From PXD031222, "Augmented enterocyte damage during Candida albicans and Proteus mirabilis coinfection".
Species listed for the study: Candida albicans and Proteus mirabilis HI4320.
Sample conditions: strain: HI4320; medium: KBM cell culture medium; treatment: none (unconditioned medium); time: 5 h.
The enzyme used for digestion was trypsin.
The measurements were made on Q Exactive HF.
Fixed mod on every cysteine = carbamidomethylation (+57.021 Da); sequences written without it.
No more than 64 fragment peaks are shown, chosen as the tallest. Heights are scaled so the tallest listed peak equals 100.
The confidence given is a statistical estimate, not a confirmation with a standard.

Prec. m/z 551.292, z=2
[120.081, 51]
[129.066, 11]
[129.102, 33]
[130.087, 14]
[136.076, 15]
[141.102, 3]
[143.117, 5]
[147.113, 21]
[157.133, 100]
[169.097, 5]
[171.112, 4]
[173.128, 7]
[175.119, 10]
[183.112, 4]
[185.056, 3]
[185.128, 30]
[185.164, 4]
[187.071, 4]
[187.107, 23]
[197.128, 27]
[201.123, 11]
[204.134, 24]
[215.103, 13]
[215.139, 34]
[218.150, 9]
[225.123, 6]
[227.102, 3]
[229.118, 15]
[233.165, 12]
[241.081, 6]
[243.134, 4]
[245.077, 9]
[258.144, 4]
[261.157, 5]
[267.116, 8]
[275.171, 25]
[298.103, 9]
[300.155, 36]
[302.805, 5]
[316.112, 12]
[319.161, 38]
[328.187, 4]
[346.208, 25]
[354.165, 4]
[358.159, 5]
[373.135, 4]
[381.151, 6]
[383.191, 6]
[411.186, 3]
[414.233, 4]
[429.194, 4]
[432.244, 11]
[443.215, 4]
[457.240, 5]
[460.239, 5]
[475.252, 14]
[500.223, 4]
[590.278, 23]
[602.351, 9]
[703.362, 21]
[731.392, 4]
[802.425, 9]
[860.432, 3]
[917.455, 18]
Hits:
1) AIDVIDEAGAK [99%]
Modified residues: none
Molecular formula: C47H80N12O18
Theoretical neutral mass: 1100.5714 Da
Cleavages seen: 9 of 10
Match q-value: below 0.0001
Protein match: ATP-dependent Clp protease ATP-binding subunit (clpA, B4EV83)
Position in protein: 402-412
Protein's organism: Proteus mirabilis
Neutral mass: 1100.569 Da
Assigned peaks:
- internal AG, 129.066
- y1-18, 129.102
- y1-17, 130.087
- y1, 147.113
- a2, 157.133
- b2, 185.128
- internal DV-28, 187.107
- y2-17, 201.123
- internal DV, 215.103
- y2, 218.150
- internal ID, 229.118
- internal DE, 245.077
- y3-17, 258.144
- y3, 275.171
- internal DEA-18, 298.103
- b3, 300.155
- internal DEA, 316.112
- internal IDV, 328.187
- y4, 346.208
- internal IDE, 358.159
- internal DEAG, 373.135
- internal IDEA, 429.194
- internal DVID, 443.215
- y5-18, 457.240
- y5, 475.252
- y6, 590.278
- y7, 703.362
- y8, 802.425
- y9, 917.455